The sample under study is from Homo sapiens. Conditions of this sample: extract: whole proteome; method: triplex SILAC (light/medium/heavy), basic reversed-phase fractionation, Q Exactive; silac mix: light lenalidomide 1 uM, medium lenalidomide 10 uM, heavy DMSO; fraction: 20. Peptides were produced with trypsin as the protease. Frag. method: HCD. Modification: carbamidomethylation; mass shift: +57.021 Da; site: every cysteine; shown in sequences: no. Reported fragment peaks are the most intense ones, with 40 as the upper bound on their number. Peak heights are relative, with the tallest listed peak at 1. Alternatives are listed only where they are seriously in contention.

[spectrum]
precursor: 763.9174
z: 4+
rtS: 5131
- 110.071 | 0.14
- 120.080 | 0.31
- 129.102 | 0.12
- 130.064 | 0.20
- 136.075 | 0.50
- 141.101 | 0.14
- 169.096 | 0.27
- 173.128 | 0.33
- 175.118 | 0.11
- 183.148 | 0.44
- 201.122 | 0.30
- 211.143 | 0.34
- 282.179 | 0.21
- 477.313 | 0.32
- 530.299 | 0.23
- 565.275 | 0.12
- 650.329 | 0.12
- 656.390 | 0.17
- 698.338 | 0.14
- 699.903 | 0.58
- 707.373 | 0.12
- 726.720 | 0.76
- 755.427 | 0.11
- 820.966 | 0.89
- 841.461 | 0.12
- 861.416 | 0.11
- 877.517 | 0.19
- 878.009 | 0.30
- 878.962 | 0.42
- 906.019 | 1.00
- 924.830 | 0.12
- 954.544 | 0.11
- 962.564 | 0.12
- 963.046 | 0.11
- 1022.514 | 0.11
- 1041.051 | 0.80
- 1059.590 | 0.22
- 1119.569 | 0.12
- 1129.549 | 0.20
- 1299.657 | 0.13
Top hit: APLPKYEESNLGLLESSVGDSRLPLVLR (prob. 0.90)
Formula: C136H226N36O43 | Monoisotopic mass: 3051.6605 Da | Intensity explained: 53% | Cleavages seen: 10 of 27 | Protein's organism: Homo sapiens | Residues the ladder does not order: A1-P2, P4-N10, L14-E15, S17-D20, S21-L27
Interpreted peaks:
175.118 → y1
477.313 → y8²⁺
656.390 → y12²⁺
699.903 → y13²⁺
820.966 → y15²⁺
877.517 → y16²⁺
906.019 → y17²⁺
962.564 → y18²⁺
169.096 → b2
282.179 → b3
1129.549 → b10
565.275 → b10²⁺
1299.657 → b12
650.329 → b12²⁺
755.427 → y14-H2O²⁺
141.101 → a2
183.148 → int. PL-CO
211.143 → int. PL
136.075 → imm. Y